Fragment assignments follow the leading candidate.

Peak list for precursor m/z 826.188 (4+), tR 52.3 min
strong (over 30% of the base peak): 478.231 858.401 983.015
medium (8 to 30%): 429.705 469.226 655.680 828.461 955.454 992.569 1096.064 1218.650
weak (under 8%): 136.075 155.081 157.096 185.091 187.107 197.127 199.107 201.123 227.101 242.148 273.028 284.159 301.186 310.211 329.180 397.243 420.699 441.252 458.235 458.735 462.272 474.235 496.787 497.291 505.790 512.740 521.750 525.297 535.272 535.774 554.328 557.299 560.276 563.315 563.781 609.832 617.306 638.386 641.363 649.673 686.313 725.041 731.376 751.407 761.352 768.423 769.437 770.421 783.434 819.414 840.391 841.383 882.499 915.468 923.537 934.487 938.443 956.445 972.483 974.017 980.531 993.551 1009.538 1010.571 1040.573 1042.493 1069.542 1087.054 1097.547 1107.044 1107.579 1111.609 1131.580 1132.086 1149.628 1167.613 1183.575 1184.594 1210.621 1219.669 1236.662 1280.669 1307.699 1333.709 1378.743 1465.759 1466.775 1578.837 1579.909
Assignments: 155.081 int PG | 157.096 int SP-CO | 185.091 int SP | 197.127 int PV | 199.107 int PE-CO | 201.123 int LS | 227.101 int PE | 242.148 b3 | 284.159 int SPV | 301.186 a4 | 310.211 int PVL | 329.180 b4 | 397.243 int LSPV | 420.699 y10-H2O^2 | 429.705 y10^2 | 441.252 int PVLM | 469.226 y11-H2O^2 | 478.231 y11^2 | 512.740 y12-H2O^2 | 521.750 y12^2 | 525.297 b6 | 560.276 y6 | 563.315 int PPPALS | 617.306 y7 | 638.386 b7 | 641.363 int PVLMLS | 655.680 y21^3 | 686.313 y8-H2O | 751.407 b8-H2O | 761.352 y9 | 840.391 y10-H2O | 841.383 y10-NH3 | 858.401 y10 | 882.499 b9 | 934.487 y20^2 | 955.454 y11 | 974.017 y21-H2O^2 | 983.015 y21^2 | 1040.573 b11 | 1042.493 y12 | 1087.054 y23-H2O^2 | 1096.064 y23^2 | 1111.609 b12 | 1131.580 y24^2 | 1132.086 y24^2 isotope | 1210.621 y26^2 | 1578.837 y33-NH3^2
Putative IDs:
#1 GALSPVLMLSAAPEPPPRPPPALSPPGSGPGSGSR: probable
PTMs: none | From protein: Tetratricopeptide repeat protein 9B (TTC9B, Q8N6N2) | Location: 4-38 | Organism: Homo sapiens | Neutral mass: 3300.723 Da | Order not fixed by the main ion series: G1-L3, P5-V6, M8-L9, S10-A11, P13-E14, P16-L23, G27-S28, P30-R35

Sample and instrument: Species sampled: Homo sapiens. Peptides were produced with trypsin as the protease. Fragmentation used: HCD.